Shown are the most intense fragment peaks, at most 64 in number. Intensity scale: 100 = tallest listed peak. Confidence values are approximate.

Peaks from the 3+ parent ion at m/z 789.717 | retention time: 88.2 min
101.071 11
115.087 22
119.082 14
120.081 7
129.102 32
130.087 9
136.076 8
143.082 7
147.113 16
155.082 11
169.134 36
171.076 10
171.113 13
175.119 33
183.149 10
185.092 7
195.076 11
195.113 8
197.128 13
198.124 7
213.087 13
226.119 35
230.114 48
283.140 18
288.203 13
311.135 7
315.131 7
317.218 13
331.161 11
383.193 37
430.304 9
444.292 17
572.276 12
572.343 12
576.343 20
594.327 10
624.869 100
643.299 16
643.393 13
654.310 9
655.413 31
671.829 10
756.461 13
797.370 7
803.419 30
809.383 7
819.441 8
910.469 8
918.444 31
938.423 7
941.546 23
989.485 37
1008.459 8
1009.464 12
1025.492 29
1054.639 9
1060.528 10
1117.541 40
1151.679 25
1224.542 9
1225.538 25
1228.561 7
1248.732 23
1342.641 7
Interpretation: KEAQDAPGLDPQGAADC(cam)AQGVLR
Chance of being right: 99%
Alternative assignments: none
Modified residues: carbamidomethylation on C17; Formula: C97H159N31O36S; Theoretical neutral mass: 2366.1285 Da; Intensity explained: 41%; Bonds covered: 15 of 22; Protein: Homeobox protein cut-like 1 (CUX1, P39880); Protein's organism: Homo sapiens; Residues whose order the peaks leave open: K1-D5, P7-G8, P11-Q12, G20-V21
Ion assignments: immonium Q = 101.071, y1 = 175.119, int APG = 226.119, int PQG = 283.140, y2 = 288.203, int AQD = 315.131, int PGLD = 383.193, y4 = 444.292, b5 = 572.276, y5 = 572.343, b6 = 643.299, y6 = 643.393, b13++ = 654.310, y13++ = 671.829, b8 = 797.370, y7 = 803.419, b9 = 910.469, y8 = 918.444, y9 = 989.485, b10-NH3 = 1008.459, b10 = 1025.492, y10 = 1060.528, y11 = 1117.541, y12-NH3 = 1228.561, y13 = 1342.641

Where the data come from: Species: Homo sapiens. The sample: material: fibroblast cells; treatment: interleukin 1-beta; extract: nuclear protein fraction; method: data-dependent LC-MS/MS, Q Exactive, label-free. Cleavage enzyme: trypsin. Fragmentation mode: HCD.